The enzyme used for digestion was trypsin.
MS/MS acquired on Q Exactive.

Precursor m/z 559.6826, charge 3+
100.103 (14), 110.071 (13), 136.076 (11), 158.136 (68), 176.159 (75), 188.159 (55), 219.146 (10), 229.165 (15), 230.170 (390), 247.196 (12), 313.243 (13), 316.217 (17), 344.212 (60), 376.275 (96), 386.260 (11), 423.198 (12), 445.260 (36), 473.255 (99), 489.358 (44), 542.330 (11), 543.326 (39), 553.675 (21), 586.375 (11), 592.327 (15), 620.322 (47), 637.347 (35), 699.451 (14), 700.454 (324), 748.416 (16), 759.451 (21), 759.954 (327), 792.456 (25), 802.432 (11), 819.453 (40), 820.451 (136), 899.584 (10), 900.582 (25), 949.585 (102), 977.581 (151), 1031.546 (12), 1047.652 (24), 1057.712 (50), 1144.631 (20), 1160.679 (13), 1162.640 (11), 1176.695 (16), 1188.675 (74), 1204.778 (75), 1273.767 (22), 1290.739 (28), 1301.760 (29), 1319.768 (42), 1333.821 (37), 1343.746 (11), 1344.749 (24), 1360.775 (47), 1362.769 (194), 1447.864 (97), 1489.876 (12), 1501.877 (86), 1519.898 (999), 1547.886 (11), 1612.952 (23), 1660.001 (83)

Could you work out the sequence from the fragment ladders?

The precursor m/z of 559.6826 at charge 3+ translates to a neutral mass of 1676.026 Da.

The y-ion series, read from the C-terminus, with a start of 19.018 (water plus a proton):
y1 376.275: +357.257 = K(+229.16)
y2 489.358: +113.083 = L/I
y4 700.454: +211.096 = a gap, perhaps N + P
y5 1057.712: +357.258 = K(+229.16)
y6 1204.778: +147.066 = F
y7 1333.821: +129.043 = E
What is left from the last y ion to MH+: 343.21 = N with the terminal +229.16

The b series is read from the N-terminus and starts from a proton (1.007):
b1 344.212: +343.205 = N with the terminal +229.16
b2 473.255: +129.043 = E
b3 620.322: +147.067 = F
b4 977.581: +357.259 = K(+229.16)
b6 1188.675: +211.094 = a gap, perhaps N + P
b7 1301.760: +113.085 = L/I
From the final b ion to the full peptide (MH+, water subtracted): 357.26 = K(+229.16)

Putting the steps together: [TMT6plex]-NEFK[TMT6plex][211.094 Da]LK[TMT6plex]. This is not a full sequence. Read L as L or I.

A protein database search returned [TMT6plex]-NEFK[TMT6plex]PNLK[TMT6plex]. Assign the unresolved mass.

- PN: calculated 211.096, observed 211.094
Its calculated mass is 1676.023 Da, and the precursor gives 1676.026.

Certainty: very strong, 99%
Explained peaks:
376.275 → y1
489.358 → y2
700.454 → y4
1057.712 → y5
1204.778 → y6
1333.821 → y7
344.212 → b1
473.255 → b2
620.322 → b3
977.581 → b4
1188.675 → b6
1301.760 → b7
586.375 → y3-NH3
316.217 → a1
445.260 → a2
592.327 → a3
949.585 → a4
1160.679 → a6
1273.767 → a7
553.675 → p-H2O 3+
230.170 → intact tag